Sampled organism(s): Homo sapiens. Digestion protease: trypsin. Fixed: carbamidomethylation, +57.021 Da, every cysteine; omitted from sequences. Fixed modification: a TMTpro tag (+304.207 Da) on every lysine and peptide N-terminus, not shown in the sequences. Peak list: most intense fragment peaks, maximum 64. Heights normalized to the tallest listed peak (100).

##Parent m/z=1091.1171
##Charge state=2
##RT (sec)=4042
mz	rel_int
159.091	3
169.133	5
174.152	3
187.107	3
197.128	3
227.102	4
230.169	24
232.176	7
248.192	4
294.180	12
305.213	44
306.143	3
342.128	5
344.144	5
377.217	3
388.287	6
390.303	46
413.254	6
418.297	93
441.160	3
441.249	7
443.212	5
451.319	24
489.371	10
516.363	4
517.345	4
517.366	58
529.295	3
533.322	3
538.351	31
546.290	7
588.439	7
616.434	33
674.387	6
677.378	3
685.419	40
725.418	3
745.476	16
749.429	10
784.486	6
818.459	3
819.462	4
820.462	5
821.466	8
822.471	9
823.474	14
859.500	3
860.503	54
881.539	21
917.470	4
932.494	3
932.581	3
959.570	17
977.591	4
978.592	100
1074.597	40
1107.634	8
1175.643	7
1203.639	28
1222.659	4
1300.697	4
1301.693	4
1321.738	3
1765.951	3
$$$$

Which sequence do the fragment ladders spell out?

Taking the precursor at m/z 1091.1171 with its charge of 2+, we get a neutral mass of 2180.220 Da.

y ions: C-terminus first, starting mass water plus a proton (19.018):
y1 451.319: +432.301 = K(+304.21)
y2 538.351: +87.032 = S
y3 685.419: +147.068 = F
y4 784.486: +99.067 = V
y5 881.539: +97.053 = P
y6 978.592: +97.053 = P
y7 1107.634: +129.042 = E
y8 1222.659: +115.025 = D
y9 1321.738: +99.079 = V
The last y ion falls 859.49 short of MH+, which corresponds to residues not identified by this step

The b ladder begins at 1.007 (a proton) and is read from the N-terminus:
b1 418.297: +417.290 = L/I with the terminal +304.21
b2 517.366: +99.069 = V
b3 616.434: +99.068 = V
b4 745.476: +129.042 = E
b5 860.503: +115.027 = D
b6 959.570: +99.067 = V
b7 1074.597: +115.027 = D
b8 1203.639: +129.042 = E
b9 1300.697: +97.058 = P

The matched peptide reads IVVEDVDEPPVFSK and has a calculated mass of 2180.223 Da. Caveat: nothing in these steps tells L from I.

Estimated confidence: 99%
Ions assigned: 169.133 is internal PV-CO; 197.128 is internal PV; 227.102 is internal EP; 294.180 is internal PPV; 305.213 is cleaved tag; 342.128 is internal DEP; 344.144 is internal VED; 390.303 is a1; 418.297 is b1; 441.249 is internal PPVF; 443.212 is internal VVED; 451.319 is y1; 489.371 is a2; 517.366 is b2; 538.351 is y2; 588.439 is a3; 616.434 is b3; 685.419 is y3; 745.476 is b4; 784.486 is y4; 860.503 is b5; 881.539 is y5; 959.570 is b6; 978.592 is y6; 1074.597 is b7; 1107.634 is y7; 1175.643 is a8; 1203.639 is b8; 1222.659 is y8; 1300.697 is b9; 1301.693 is b9 M+1; 1321.738 is y9